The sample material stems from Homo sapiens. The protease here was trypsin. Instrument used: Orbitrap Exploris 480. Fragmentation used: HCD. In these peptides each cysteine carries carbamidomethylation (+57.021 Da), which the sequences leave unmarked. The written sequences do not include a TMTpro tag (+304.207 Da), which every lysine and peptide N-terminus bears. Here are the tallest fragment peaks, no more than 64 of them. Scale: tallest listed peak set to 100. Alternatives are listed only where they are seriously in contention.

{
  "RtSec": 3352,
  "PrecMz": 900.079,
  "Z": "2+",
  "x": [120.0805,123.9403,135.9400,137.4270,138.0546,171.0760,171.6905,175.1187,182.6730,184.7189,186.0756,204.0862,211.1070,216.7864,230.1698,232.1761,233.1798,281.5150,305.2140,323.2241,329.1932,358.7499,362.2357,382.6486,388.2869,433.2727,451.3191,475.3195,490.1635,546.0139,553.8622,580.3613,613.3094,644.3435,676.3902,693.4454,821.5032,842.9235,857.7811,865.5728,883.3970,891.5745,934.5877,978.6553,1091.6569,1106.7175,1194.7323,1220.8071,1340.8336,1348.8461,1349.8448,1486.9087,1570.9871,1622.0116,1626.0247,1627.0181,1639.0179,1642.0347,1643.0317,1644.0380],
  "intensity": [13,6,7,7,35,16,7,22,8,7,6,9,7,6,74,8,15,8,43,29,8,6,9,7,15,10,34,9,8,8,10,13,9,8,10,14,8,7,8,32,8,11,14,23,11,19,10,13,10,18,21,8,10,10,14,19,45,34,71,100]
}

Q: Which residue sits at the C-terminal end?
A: K, that is, lysine.

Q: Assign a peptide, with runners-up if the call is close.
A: QKLQLEK
Estimated confidence: 99%

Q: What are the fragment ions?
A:
305.2140	tag ion
451.3191	y1
865.5728	b2
978.6553	b3
1349.8448	b6 isotope
1106.7175	b4
1348.8461	b6
693.4454	y3
934.5877	y5
580.3613	y2
891.5745	prec-NH3++
433.2727	b1
553.8622	b4++
821.5032	y4

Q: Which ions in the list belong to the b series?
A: b1, b2, b3, b4 and b6.

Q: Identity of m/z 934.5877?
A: You are looking at y5 at m/z 934.5877, which corresponds to the last 5 residues (LQLEK), charge 1+.

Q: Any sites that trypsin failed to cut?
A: The chain stayed uncut after K2, which makes 1.